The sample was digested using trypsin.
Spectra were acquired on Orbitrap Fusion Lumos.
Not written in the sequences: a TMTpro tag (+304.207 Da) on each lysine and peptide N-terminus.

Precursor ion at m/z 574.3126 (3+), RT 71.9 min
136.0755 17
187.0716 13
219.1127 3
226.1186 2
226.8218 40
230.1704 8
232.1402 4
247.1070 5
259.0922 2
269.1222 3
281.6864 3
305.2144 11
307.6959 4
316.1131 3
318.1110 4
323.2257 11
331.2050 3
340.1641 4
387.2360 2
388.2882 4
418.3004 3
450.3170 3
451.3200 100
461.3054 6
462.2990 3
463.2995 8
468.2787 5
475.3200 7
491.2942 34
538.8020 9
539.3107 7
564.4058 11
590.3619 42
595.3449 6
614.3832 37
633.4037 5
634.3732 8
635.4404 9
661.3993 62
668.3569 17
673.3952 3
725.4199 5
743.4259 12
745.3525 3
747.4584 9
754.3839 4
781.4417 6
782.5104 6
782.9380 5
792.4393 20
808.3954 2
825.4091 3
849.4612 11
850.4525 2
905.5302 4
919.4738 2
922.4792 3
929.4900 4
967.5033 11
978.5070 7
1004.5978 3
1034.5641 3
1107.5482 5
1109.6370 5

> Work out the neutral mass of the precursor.
First m/z − 1.00728, then × 3: 1719.916 Da.

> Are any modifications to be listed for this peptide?
No, none.

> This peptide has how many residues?
A total of 9 residues.

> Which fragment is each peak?
136.08 (Y immonium), 187.07 (internal GE), 259.09 (internal EE), 305.21 (cleaved tag), 307.70 (y(2)^2), 316.11 (internal GEE), 318.11 (internal MGE), 451.32 (y(1)), 463.30 (a(1)), 491.29 (b(1)), 590.36 (b(2)), 614.38 (y(2)), 633.40 (a(3)), 661.40 (b(3)), 725.42 (y(3)-H2O), 743.43 (y(3)), 792.44 (b(4)), 849.46 (b(5)), 929.49 (y(5)), 978.51 (b(6)), 1107.55 (b(7))

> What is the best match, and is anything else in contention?
#1 WVAMGEEYK (prob. 99%)

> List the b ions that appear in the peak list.
b1, b2, b3, b4, b5, b6 and b7.